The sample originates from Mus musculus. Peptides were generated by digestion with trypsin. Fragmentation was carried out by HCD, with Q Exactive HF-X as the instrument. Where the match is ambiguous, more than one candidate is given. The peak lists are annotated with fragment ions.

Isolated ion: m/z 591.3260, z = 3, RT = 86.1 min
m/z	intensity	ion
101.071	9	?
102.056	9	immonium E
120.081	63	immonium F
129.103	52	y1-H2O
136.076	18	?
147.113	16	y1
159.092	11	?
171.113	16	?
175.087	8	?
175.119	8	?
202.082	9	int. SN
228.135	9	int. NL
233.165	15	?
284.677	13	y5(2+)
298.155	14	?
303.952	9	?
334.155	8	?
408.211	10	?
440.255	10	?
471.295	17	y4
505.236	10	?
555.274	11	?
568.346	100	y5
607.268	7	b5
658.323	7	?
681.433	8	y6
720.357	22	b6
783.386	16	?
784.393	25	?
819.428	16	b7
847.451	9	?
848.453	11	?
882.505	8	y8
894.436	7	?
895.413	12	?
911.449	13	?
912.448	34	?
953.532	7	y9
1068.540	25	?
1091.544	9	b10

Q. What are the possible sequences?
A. SKFDELVASNLPPNLK
P(correct): 99%
Probably mixed in: LGVQDLFSSSK [z=2] - b2 = 171.113; y4 = 408.211; y5 = 555.274; y7 = 783.386; y8 = 911.449